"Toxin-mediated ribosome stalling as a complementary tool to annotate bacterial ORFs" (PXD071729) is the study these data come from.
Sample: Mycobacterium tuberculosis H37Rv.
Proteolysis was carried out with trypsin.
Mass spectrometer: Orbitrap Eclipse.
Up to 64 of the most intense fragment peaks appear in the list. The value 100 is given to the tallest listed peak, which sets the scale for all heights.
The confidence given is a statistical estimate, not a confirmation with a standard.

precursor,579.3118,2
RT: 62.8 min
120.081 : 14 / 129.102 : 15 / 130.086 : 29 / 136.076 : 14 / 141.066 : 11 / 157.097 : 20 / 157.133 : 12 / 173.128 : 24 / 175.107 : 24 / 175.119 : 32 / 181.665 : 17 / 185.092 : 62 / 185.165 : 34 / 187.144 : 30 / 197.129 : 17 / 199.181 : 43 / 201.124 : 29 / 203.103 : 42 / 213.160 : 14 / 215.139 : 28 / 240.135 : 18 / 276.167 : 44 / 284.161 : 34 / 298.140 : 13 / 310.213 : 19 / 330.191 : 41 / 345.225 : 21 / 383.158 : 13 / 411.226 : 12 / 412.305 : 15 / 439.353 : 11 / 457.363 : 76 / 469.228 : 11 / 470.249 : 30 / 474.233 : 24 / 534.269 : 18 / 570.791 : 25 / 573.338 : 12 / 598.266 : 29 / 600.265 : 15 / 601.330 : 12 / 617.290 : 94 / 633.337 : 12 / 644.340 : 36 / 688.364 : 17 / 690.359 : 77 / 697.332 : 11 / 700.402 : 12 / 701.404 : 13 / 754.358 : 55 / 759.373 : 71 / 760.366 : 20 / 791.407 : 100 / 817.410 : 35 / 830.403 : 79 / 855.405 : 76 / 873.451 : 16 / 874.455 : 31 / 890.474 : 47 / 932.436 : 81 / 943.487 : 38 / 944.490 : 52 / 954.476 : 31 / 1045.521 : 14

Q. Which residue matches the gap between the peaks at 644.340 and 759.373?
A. The residue mass of asparagine (N) with deamidation is 115.027, which matches the gap of 115.033.

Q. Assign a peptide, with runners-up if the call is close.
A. LTIAN[+0.9840]GLSPDR [99%]

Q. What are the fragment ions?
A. y8 830.403, y7 759.373, y9 943.487, y6 644.340, y1 175.119, a2 187.144, b2 215.139, y4 474.233, b3-H2O 310.213, b2-H2O 197.129